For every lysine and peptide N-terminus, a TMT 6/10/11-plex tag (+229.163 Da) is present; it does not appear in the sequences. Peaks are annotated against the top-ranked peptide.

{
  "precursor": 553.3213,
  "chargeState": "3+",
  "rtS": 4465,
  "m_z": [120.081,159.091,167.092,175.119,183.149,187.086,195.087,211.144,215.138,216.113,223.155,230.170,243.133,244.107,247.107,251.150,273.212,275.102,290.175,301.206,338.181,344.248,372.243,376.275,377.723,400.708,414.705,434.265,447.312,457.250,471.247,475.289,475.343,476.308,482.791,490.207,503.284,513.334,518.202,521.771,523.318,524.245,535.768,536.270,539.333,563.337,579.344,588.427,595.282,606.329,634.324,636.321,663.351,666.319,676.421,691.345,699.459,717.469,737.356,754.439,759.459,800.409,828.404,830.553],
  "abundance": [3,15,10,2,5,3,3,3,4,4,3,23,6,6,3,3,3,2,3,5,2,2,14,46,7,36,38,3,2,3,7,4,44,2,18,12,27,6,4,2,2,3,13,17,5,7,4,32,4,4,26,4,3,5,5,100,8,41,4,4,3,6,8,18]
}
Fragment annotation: {"y1 +K": 376.275, "y2 +V": 475.343, "y3 +I": 588.427, "y4 +E": 717.469, "y5 +L": 830.553, "b1 +A": 301.206, "b2 +A": 372.243, "b3 +M": 503.284, "b4 +M": 634.324, "b5 +G": 691.345, "b6 +H": 828.404, "b6^2": 414.705, "b7^2 +L": 471.247, "b8^2 +E": 535.768, "y4-H2O": 699.459, "a1": 273.212, "a2": 344.248, "a3": 475.289, "a4": 606.329, "a5": 663.351, "a6": 800.409, "internal-GH-CO": 167.092, "internal-GH": 195.087, "internal-LE-CO": 215.138, "internal-HL-CO": 223.155, "internal-LE": 243.133, "internal-HL": 251.150, "intact tag": 230.170}
Sequence: AAMMGHLEIVK
Reliability: very high
Elemental formula: C68[13C]8H130N16[15N]2O18S2; Precursor error: -2.4 ppm; Explained intensity: 70%; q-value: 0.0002; Protein match: LP22840p (CG5822, Q7KTP7); Position in protein: 100-110; Measured neutral mass: 1656.942 Da

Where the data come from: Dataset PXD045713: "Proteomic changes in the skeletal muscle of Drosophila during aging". The biological material was derived from Drosophila melanogaster. Experimental condition: run type: fraction series; strain: w1118; material: thorax (skeletal muscle), male; mixed conditions: age 1 week and 8 weeks; fraction: 5. The protease here was trypsin. Instrument and fragmentation method: Orbitrap Fusion, HCD.